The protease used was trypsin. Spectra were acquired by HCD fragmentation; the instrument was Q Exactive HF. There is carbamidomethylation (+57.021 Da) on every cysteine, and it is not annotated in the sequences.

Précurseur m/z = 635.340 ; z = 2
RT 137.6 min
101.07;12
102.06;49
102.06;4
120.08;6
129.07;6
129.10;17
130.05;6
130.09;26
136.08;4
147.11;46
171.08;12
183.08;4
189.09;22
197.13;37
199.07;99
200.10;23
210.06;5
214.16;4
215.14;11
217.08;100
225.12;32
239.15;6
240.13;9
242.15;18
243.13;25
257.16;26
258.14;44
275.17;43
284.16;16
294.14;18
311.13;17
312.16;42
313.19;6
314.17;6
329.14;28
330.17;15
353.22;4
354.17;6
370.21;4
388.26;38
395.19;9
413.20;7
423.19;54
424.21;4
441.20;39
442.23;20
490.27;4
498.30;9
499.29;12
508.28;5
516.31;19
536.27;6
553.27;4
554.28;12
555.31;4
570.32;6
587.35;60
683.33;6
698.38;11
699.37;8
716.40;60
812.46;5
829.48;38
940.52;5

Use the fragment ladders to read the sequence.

The precursor's neutral mass is 1268.665 Da, given m/z 635.340 and charge 2+.

From the C-terminus, the y series, with water plus one proton (19.018) as its origin:
y1 147.11: +128.09 = K
y2 275.17: +128.06 = Q
y3 388.26: +113.09 = L/I
y4 516.31: +128.05 = Q
y5 587.35: +71.04 = A
y6 716.40: +129.05 = E
y7 829.48: +113.08 = L/I
MH+ minus the last y ion: 440.19 = an unassigned stretch

b ions, from the N-terminus, starting at a proton (1.007):
b? 225.12: +224.11 = an unassigned stretch
b? 312.16: +87.04 = S
b? 441.20: +129.04 = E
b? 554.28: +113.08 = L/I
b? 683.33: +129.05 = E

These steps get as far as [gap 224.11]SELEAQLQK, leaving the gaps open. L stands for leucine or isoleucine, which have the same mass.

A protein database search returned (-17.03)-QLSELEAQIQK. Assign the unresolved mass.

Gap 224.11 -> (-17.03)-QL (224.116)
Calculated mass 1268.661 Da; observed 1268.665 Da.

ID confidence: high, 99%
Identified fragments:
internal-SE 217.08
internal-SE-H2O 199.07
y5 587.35
y6 716.40
b4-H2O 423.19
immonium E 102.06
y1 147.11
y2-NH3 258.14
y2 275.17
b3 312.16
b4 441.20
y3 388.26
y7 829.48
a2 197.13
b2 225.12
internal-EAQ 329.14
y1-NH3 130.09
y2-H2O 257.16
internal-EL 243.13
internal-AQ 200.10
internal-SE-CO 189.09
internal-LEAQ 442.23
y4 516.31
b3-H2O 294.14
internal-QI 242.15
internal-EAQ-H2O 311.13
y1-H2O 129.10
a3 284.16
internal-LSE 330.17
immonium Q 101.07
b5 554.28
y4-NH3 499.29
internal-EL-CO 215.14
y6-H2O 698.38
y4-H2O 498.30
y6-NH3 699.37
a4 413.20
b5-H2O 536.27
b6 683.33
internal-LEA 314.17
internal-AQI 313.19
y7-NH3 812.46
internal-QIQ 370.21
internal-QI-CO 214.16